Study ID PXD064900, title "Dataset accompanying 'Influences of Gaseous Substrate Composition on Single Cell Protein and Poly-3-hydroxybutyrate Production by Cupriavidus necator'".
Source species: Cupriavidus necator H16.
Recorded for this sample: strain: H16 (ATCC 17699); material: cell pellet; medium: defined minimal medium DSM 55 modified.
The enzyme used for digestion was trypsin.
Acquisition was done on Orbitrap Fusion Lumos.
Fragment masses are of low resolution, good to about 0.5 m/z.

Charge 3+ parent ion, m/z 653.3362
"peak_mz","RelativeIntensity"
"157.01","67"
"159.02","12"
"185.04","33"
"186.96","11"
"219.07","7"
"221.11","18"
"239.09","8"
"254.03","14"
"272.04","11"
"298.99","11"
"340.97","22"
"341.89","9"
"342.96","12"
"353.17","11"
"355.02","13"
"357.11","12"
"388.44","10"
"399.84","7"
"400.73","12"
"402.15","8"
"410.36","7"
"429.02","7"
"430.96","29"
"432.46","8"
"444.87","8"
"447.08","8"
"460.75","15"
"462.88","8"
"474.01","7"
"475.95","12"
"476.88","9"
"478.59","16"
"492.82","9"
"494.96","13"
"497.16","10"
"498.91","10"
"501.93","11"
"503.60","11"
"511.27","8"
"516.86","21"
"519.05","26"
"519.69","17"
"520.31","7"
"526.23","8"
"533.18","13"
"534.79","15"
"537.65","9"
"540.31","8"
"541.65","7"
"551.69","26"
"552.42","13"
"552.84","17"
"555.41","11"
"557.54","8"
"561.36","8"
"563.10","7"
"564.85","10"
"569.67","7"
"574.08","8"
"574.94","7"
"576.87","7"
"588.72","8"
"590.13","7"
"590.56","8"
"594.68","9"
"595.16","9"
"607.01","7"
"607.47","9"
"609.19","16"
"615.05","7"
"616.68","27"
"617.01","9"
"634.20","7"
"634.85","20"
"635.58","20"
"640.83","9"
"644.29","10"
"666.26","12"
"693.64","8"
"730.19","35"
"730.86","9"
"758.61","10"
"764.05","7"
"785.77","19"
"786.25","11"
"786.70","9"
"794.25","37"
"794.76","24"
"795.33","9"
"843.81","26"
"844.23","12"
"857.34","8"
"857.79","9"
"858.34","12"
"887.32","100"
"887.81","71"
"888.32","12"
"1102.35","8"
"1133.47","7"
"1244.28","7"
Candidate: AISVQEIDNVVRDQSER
Confidence in the match: 0.99
Could also be: none
Mods: none
Calculated monoisotopic mass: 1956.9865 Da
Mass error: +0.1 ppm
Intensity explained: 32%
Source protein: Periplasmic chaperone PpiD (H16_A1499, Q0KBJ0)
Protein's organism: Cupriavidus necator
Measured neutral mass: 1956.987 Da
Residues whose order the peaks leave open: A1-I2, V10-R12, Q14-R17
Peak labels: a2 or y1-H2O (157.01) | b2 (185.04) | b3-H2O (254.03) | b3 (272.04) | b4-H2O (353.17) | y8++ (494.96) | y4 (519.05) | b10-H2O++ (526.23) | y9++ (551.69) | y14+++ (563.10) | y10++ (609.19) | y5 (634.20) | y11++ (666.26) | y12++ (730.19) | y13++ (794.25) | y14++ (843.81) | y15++ (887.32) | y9 (1102.35)